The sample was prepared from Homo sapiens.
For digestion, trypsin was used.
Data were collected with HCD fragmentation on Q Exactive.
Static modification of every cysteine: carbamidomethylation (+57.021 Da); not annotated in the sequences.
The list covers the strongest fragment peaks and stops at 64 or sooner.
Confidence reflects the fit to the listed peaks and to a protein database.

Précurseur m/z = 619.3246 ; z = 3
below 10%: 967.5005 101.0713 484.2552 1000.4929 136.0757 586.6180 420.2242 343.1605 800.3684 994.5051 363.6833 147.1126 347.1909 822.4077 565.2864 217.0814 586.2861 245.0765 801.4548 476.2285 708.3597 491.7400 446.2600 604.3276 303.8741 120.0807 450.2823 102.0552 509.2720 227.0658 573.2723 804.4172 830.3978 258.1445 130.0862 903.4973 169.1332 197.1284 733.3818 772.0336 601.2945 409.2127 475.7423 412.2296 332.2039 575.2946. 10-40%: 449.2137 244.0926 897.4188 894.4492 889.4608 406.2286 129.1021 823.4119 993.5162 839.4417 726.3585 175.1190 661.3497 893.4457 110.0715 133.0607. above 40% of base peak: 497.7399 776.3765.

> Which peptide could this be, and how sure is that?
KAHIM[Oxidation]EIQLN[Deamidated]GGTVAEK, near certain, 99%

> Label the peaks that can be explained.
* 101.07 = immonium Q
* 102.06 = immonium E
* 110.07 = immonium H
* 129.10 = y1-H2O+
* 130.09 = y1-NH3+
* 147.11 = y1+
* 258.14 = y2-H2O+
* 343.16 = int LN[Deamidated]GG
* 347.19 = y3+
* 363.68 = b6++
* 420.22 = b7++
* 446.26 = y4+
* 450.28 = b4+
* 475.74 = b8-NH3++
* 484.26 = b8++
* 604.33 = y6+
* 661.35 = y7+
* 726.36 = b6+
* 776.38 = y8+
* 839.44 = b7+
* 889.46 = y9+
* 903.50 = b8-CH4SO+
* 967.50 = b8+
* 1000.49 = y10-NH3+

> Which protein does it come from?
Ribosomal protein uL3-like (RPL3L, Q92901), residues 177 to 193.

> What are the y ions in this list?
y1, y3, y4, y6, y7, y8 and y9.